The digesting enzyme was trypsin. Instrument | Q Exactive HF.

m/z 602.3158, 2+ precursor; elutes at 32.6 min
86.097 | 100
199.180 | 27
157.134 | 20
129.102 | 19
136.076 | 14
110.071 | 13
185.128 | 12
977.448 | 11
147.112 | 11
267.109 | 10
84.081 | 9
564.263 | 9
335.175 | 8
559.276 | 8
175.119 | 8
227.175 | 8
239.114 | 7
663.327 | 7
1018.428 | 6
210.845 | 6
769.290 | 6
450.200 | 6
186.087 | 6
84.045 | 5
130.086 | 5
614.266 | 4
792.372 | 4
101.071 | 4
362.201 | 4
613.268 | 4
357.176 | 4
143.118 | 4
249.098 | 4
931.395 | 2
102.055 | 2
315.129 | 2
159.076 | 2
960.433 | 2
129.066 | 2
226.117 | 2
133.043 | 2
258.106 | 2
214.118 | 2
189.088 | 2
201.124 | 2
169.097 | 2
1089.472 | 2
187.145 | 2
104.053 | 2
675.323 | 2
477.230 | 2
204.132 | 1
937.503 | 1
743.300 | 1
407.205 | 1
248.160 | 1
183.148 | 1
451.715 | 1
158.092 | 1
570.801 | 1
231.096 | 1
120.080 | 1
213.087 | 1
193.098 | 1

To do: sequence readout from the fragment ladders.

With m/z 602.3158 and charge 2+, the precursor has a neutral mass of 1202.617 Da.

y ions: C-terminus first, starting mass water plus a proton (19.018):
y1 147.112: +128.094 = K
y2 248.160: +101.048 = T
y3 362.201: +114.041 = N
y4 477.230: +115.029 = D
y5 564.263: +87.033 = S
y6 663.327: +99.064 = V
y7 792.372: +129.045 = E
y9 977.448: +185.076 = possibly A + N, or G + Q
End of the y ladder to MH+: 226.18 = possibly L/I + L/I

These singly charged ions give only part of the sequence: <226.18><185.076>EVSDNTK.

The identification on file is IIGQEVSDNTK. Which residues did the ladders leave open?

The gap of 226.18 is II, calculated 226.168.
The gap of 185.076 is GQ, calculated 185.080.
The peptide's calculated mass is 1202.614 Da.

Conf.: 99%
Explained peaks:
84.05 imm(E-H2O)
84.08 imm(K-NH3)
86.10 imm(L/I)
101.07 imm(Q)
102.06 imm(E)
129.10 y1-H2O
130.09 y1-NH3
147.11 y1
158.09 internal GQ-CO
186.09 internal GQ
199.18 a2
227.18 b2
248.16 y2
258.11 internal QE
315.13 internal GQE
357.18 internal QEV
362.20 y3
451.72 y8-H2O++
477.23 y4
564.26 y5
663.33 y6
792.37 y7
960.43 y9-NH3
977.45 y9